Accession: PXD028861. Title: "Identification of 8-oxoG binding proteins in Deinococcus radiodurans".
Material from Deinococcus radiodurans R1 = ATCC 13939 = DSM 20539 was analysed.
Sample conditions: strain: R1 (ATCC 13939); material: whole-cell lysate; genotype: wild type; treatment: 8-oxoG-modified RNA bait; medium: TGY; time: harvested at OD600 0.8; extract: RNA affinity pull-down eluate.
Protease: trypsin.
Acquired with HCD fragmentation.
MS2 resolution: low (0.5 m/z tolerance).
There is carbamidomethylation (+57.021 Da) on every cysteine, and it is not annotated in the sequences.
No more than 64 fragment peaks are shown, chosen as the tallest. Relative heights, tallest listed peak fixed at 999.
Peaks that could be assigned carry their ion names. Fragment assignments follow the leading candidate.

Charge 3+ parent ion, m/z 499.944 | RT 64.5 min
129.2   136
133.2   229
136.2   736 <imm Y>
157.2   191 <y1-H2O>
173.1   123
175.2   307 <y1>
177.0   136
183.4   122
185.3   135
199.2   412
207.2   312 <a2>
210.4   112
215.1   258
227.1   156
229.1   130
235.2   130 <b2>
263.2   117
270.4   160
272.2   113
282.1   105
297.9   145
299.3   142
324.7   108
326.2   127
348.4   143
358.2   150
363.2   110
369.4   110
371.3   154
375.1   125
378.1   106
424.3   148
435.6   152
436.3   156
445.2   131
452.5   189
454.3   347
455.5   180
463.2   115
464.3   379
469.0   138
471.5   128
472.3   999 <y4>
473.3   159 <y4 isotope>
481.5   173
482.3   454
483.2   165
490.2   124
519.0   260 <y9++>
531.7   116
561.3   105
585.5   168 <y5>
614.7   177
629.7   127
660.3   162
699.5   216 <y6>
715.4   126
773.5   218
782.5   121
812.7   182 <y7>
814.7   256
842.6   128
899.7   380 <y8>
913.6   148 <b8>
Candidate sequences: {"YALNHSLNLPTVR": 0.99}
Modifications: none
Molecular formula: C67H108N20O19
Calculated monoisotopic mass: 1496.8100 Da
Bonds covered: 8 of 12
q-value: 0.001
Protein: peptidoglycan glycosyltransferase (DR_0479, Q9RX36)
Position in protein: 485-497
Taxon: Deinococcus radiodurans
Observed mass: 1496.810 Da